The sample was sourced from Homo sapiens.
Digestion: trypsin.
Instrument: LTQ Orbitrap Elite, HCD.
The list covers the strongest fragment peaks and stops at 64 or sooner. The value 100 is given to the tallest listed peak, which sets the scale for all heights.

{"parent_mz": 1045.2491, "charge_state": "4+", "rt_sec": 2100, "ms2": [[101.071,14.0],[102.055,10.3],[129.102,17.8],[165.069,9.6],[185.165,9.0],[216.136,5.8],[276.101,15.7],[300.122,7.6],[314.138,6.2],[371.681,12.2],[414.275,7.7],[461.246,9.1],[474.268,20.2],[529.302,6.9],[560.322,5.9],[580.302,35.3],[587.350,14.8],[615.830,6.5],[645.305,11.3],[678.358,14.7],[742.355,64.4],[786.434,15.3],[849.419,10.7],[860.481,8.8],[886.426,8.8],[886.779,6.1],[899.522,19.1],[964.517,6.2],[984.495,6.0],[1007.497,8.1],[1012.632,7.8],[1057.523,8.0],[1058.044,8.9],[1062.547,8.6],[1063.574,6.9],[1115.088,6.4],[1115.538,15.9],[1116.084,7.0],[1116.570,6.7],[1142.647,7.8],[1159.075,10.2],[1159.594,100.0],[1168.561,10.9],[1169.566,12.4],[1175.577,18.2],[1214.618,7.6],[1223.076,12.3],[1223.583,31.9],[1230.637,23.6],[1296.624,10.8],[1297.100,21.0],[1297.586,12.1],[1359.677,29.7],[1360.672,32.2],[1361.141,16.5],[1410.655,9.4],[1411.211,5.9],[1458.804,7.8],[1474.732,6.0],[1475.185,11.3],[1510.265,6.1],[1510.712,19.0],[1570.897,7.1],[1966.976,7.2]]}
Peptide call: VSKVDTGVILEEGELKDDGEDSEM(ox)QVEAPSDSSVIAQQK
Reliability: 90%
Next best: none close
Modified residues: oxidation on M24; Theoretical neutral mass: 4176.9744 Da; Backbone bonds with an ion: 13 of 38; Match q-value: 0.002; Residues the ladder does not order: V1-V4, T6-V8, L10-E20, D21-E23, M24-V26, S30-D31, S32-V34, A36-K39
Interpreted peaks: immonium Q = 101.071, immonium E = 102.055, y1-H2O = 129.102, internal-PSD = 300.122, b4 = 414.275, y4 = 474.268, b5 = 529.302, y11++ = 580.302, y5 = 587.350, y12++ = 615.830, b8 = 786.434, y8 = 860.481, b9 = 899.522, b19-NH3++ = 984.495, b20++ = 1057.523, y10 = 1062.547, y11 = 1159.594, b23++ = 1223.076, b23++ 13C = 1223.583, y12 = 1230.637, y13 = 1359.677, y13 13C = 1360.672, b19-H2O = 1966.976